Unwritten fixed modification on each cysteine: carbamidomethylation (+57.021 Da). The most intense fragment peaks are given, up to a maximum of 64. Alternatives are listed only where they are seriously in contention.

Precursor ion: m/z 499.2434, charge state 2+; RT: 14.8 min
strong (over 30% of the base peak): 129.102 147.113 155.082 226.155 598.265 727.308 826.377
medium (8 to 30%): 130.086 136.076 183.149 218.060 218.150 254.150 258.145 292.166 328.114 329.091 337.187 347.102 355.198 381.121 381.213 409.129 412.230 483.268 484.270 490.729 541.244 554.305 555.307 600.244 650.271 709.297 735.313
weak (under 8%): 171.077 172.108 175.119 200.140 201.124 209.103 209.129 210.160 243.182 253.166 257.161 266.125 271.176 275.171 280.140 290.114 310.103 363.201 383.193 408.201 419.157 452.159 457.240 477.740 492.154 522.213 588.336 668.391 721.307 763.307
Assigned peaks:
- y1, 147.113
- y2, 218.150
- y3, 381.213
- y4, 541.244
- y5, 598.265
- y6, 727.308
- y7, 826.377
- b1, 172.108
- b2, 271.176
- b4, 457.240
- y1-H2O, 129.102
- y1-NH3, 130.086
- y2-H2O, 200.140
- y2-NH3, 201.124
- y3-H2O, 363.201
- y6-H2O, 709.297
- b2-H2O, 253.166
- b2-NH3, 254.150
- b3-NH3, 383.193
- b5-NH3, 600.244
- b6-NH3, 763.307
- a2, 243.182
- precursor-NH3 2+, 490.729
- internal-GC, 218.060
- internal-EGC-H2O, 329.091
- internal-EGC, 347.102
- internal-GCY, 381.121
- internal-GCYA, 452.159
- immonium Y, 136.076
Proposed peptide: [Carbamyl]-KVEGCYAK (very high, 99%)
Elemental formula: C42H68N12O14S
Precursor mass error: +2.4 ppm
Protein: Leukocyte surface antigen CD53 (CD53, P19397)
Position in protein: 166-173
Residues whose order the peaks leave open: none

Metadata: Sample organism: Homo sapiens. Sample conditions: clinical group: histologically normal; time: adult; material: CD4+ T cells; extract: basic reversed-phase peptide fractionation; method: basic reversed-phase fractionation, LTQ Orbitrap Elite; fraction: 04. Digestion was done with trypsin. Peptides were fragmented with HCD.